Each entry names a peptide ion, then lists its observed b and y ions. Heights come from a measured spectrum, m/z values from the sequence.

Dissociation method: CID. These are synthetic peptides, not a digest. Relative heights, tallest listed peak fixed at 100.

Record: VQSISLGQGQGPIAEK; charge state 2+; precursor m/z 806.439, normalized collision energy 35
228.134	1	b2
276.155	13	y2
315.166	11	b3
347.193	22	y3
400.219	8	y8++
428.250	13	b4
460.277	5	y4
464.248	3	y9++
515.282	9	b5
557.329	22	y5
592.817	5	y12++
614.351	50	y6
628.366	12	b6
649.359	8	y13++
685.388	7	b7
692.875	41	y14++
742.409	100	y7
756.904	26	y15++
799.431	55	y8
813.446	2	b8
870.468	17	b9
927.489	27	y9
984.511	68	y10
998.527	25	b10
1055.548	14	b11
1097.595	21	y11
1184.627	31	y12
1265.685	26	b13
1297.711	8	y13
1336.722	21	b14
1384.743	23	y14
1465.765	18	b15

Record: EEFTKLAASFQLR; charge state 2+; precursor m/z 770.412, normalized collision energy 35
259.092	3	b2
288.203	2	y2
361.203	1	y6++
396.722	1	y7++
406.161	3	b3
410.216	1	b7++
416.262	4	y3
453.264	1	y8++
489.251	15	b9++
507.209	5	b4
517.311	8	y9++
563.330	12	y4
567.835	8	y10++
626.814	1	b11++
635.304	6	b5
641.369	25	y11++
650.362	32	y5
683.356	1	b12++
705.891	15	y12++
721.399	54	y6
748.388	29	b6
792.436	100	y7
819.425	14	b7
890.462	7	b8
905.520	96	y8
977.494	3	b9
1033.615	21	y9
1124.562	1	b10
1134.663	9	y10
1252.621	1	b11
1281.731	2	y11
1365.705	2	b12
1410.774	1	y12

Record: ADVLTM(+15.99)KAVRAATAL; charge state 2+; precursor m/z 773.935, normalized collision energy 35
286.140	8	b3
304.187	1	y3
351.219	1	y7++
375.224	1	y4
386.737	1	y8++
388.205	1	b7++
399.224	9	b4
446.261	2	y5
450.785	1	y9++
473.257	1	b9++
500.271	8	b5
524.303	3	y10++
551.308	7	b10++
574.826	12	y11++
586.826	9	b11++
602.362	34	y6
622.345	25	b12++
631.368	14	y12++
647.307	6	b6
672.869	36	b13++
680.903	100	y13++
701.430	19	y7
708.387	45	b14++
738.416	6	y14++
775.402	1	b7
846.439	13	b8
900.562	18	y9
945.507	14	b9
1047.598	11	y10
1101.609	9	b10
1148.646	11	y11
1172.646	4	b11
1243.683	6	b12
1261.730	2	y12
1344.730	1	b13
1415.767	1	b14

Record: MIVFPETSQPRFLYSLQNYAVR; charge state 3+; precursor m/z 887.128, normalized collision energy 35
274.187	1	y2
344.200	5	b3
345.224	1	y3
375.698	1	y6++
432.240	1	y7++
475.756	1	y8++
491.269	4	b4
508.288	1	y4
557.288	1	y9++
588.321	1	b5
622.331	1	y5
687.364	1	y11++
717.364	2	b6
717.366	2	b12++
750.389	2	y6
765.415	1	y12++
773.908	4	b13++
813.941	8	y13++
818.412	1	b7
863.473	2	y7
877.970	4	y14++
898.956	1	b15++
905.444	1	b8
921.487	4	y15++
950.505	2	y8
955.498	1	b16++
972.010	3	y16++
1019.527	1	b17++
1033.502	2	b9
1036.532	3	y17++
1076.548	3	b18++
1085.058	100	y18++
1113.569	2	y9
1130.555	1	b10
1158.080	1	b19++
1158.592	38	y19++
1193.599	1	b20++
1208.126	38	y20++
1226.653	1	y10
1243.133	1	b21++
1264.668	1	y21++
1286.656	1	b11
1373.721	1	y11
1433.725	1	b12
1529.822	1	y12
1546.809	1	b13
1626.875	1	y13

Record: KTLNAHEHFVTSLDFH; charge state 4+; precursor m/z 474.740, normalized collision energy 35
152.076	1	y2++
156.077	7	y1
172.121	1	b3++
222.462	1	b6+++
229.142	1	b4++
230.150	1	b2
264.661	1	b5++
266.132	3	y4++
303.145	37	y2
309.648	4	y5++
333.190	1	b6++
360.172	37	y6++
360.186	37	b9+++
368.182	1	y9+++
393.209	67	b10+++
409.706	3	y7++
418.172	19	y3
426.891	32	b11+++
455.902	8	b12+++
456.883	6	y11+++
457.277	6	b4
466.241	100	b8++
480.562	1	y12+++
483.240	1	y8++
493.597	1	b13+++
518.576	2	y13+++
528.314	2	b5
531.256	35	y4
539.775	47	b9++
556.271	3	y14+++
580.962	8	b15+++
589.309	59	b10++
616.291	3	y10++
618.288	35	y5
639.833	14	b11++
665.373	7	b6
683.349	17	b12++
719.336	65	y6
720.339	30	y12++
739.891	1	b13++
777.360	2	y13++
794.416	1	b7
797.405	8	b14++
818.404	2	y7
931.474	1	b8
965.473	1	y8
1102.532	1	y9

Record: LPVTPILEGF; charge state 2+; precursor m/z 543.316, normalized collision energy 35
166.086	16	y1
211.144	1	b2
223.108	40	y2
310.213	4	b3
352.150	17	y3
411.260	19	b4
465.234	41	y4
508.313	2	b5
578.318	1	y5
621.397	28	b6
675.371	26	y6
734.481	40	b7
776.419	10	y7
863.524	100	b8
920.545	36	b9
972.540	1	y9

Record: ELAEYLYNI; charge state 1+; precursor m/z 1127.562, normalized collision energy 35
409.208	4	y3
443.214	1	b4
522.292	5	y4
606.277	20	b5
685.356	14	y5
719.361	59	b6
814.398	9	y6
882.424	100	b7
885.435	5	y7
996.467	55	b8
998.519	1	y8

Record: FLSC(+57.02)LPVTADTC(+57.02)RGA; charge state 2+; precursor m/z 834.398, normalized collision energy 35
261.160	2	b2
303.178	1	y3
348.192	1	b3
426.187	1	y8++
463.208	4	y4
508.222	4	b4
524.248	2	y10++
564.256	7	y5
580.790	2	y11++
621.307	18	b5
660.805	3	y12++
679.283	13	y6
704.321	16	y13++
718.359	3	b6
750.320	11	y7
760.863	11	y14++
817.428	14	b7
851.368	22	y8
918.475	3	b8
950.436	2	y9
989.512	4	b9
1047.489	100	y10
1104.539	4	b10
1160.573	9	y11
1205.587	1	b11
1320.604	3	y12
1365.618	1	b12
1407.635	5	y13
1520.720	1	y14
1521.719	1	b13

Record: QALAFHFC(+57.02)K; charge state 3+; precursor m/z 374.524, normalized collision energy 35
147.113	1	y1
154.075	1	y2++
200.103	1	b2
296.139	30	y4++
307.143	1	y2
313.187	1	b3
334.679	1	b6++
405.192	100	y6++
408.214	1	b7++
454.212	12	y3
461.734	38	y7++
488.229	6	b8++
497.252	6	y8++
531.293	1	b5
591.271	3	y4
738.339	1	y5
809.376	1	y6

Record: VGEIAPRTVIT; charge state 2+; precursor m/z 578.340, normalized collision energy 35
233.150	11	y2
286.140	15	b3
295.187	1	y5++
332.218	1	y3
343.713	1	y6++
379.232	1	y7++
399.224	20	b4
412.735	1	b8++
433.266	1	y4
435.774	2	y8++
462.269	38	b9++
470.261	44	b5
500.295	6	y9++
518.811	88	b10++
528.806	2	y10++
567.314	4	b6
589.367	2	y5
686.420	100	y6
723.415	1	b7
757.457	56	y7
824.462	3	b8
870.541	19	y8
923.531	53	b9
999.583	1	y9
1036.615	13	b10
1056.605	2	y10